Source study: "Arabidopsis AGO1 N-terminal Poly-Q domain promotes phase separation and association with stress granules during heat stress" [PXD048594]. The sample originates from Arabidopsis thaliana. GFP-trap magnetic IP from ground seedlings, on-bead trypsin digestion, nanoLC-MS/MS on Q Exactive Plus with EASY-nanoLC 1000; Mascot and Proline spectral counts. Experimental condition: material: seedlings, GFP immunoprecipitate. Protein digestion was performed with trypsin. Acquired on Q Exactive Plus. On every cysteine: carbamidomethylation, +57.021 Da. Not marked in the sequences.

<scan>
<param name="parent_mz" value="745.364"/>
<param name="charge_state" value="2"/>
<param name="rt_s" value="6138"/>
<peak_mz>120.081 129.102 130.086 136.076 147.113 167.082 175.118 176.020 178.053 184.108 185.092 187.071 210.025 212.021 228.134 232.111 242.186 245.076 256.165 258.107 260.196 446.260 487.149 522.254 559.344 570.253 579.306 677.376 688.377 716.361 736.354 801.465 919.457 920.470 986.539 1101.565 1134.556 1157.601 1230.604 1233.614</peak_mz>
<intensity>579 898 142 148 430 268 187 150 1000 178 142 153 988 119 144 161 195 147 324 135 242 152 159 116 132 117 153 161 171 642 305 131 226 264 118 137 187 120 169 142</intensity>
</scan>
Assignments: 147.11: y1+, 260.20: y2+, 446.26: y4+, 559.34: y5+, 688.38: y6+, 801.47: y7+, 986.54: y9+, 1101.57: y10+, 1230.60: y11+, 129.10: y1-H2O+, 130.09: y1-NH3+, 242.19: y2-H2O+, 487.15: b4-NH3+, 232.11: a2+, 736.35: precursor-H2O++
Putative IDs: {"QMEDANLEIADLK": "99%"}
Molecular formula: C62H104N16O24S | Monoisotopic mass: 1488.7130 Da | Bonds covered: 9 of 12 | Observed mass: 1488.713 Da | Residues the ladder does not order: Q1-M2, A5-N6, A10-D11